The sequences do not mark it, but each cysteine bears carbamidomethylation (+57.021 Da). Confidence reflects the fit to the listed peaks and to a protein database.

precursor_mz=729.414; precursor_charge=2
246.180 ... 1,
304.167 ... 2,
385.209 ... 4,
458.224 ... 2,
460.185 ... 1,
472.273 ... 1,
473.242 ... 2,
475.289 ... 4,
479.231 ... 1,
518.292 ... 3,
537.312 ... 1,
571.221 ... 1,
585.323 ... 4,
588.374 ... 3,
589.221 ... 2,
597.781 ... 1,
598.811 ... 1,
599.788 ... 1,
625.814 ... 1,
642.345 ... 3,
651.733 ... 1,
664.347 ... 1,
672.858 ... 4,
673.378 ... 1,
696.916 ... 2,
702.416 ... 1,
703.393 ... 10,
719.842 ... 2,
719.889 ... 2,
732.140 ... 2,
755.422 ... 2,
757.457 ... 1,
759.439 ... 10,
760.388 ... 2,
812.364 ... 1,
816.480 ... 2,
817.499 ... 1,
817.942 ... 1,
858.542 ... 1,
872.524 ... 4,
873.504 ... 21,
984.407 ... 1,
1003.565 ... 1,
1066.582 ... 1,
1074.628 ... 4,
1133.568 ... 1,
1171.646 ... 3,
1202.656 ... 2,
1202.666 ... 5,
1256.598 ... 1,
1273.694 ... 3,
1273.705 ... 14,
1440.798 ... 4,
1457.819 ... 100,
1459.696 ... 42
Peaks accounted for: y(2) 246.180, y(4) 475.289, y(5) 588.374, y(6) 703.393, y(7) 816.480, y(8) 873.504, y(9) 2+ 537.312, y(10) 1202.666, y(11) 1273.705, b(4) 385.209, b(5) 585.323, b(6) 642.345, b(7) 755.422, y(12)-NH3 2+ 664.347, b(10)-H2O 1066.582, p 1457.819, int AEK[Lactyl]G 458.224
Peptide matches:
  LAAEK[Lactyl]GIDLTQVK: 0.90
Modifications: lactylation on K5 | Calculated monoisotopic mass: 1456.8137 Da | Intensity explained: 59% | Backbone bonds with an ion: 9 of 12 | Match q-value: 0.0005 | Protein: Dihydrolipoyllysine-residue acetyltransferase component of pyruvate dehydrogenase complex, mitochondrial (Dlat, Q8BMF4) | Residues: 359-371

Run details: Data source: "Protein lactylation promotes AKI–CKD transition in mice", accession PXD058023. Taxonomy: Mus musculus. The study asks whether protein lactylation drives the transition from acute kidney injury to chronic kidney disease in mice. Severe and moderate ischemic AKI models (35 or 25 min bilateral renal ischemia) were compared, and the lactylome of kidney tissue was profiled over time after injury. Recorded for this sample: material: kidney. The protease used was trypsin. These spectra were measured on timsTOF Pro. Fragment peaks have been charge-reduced to 1+ wherever their charge could be determined.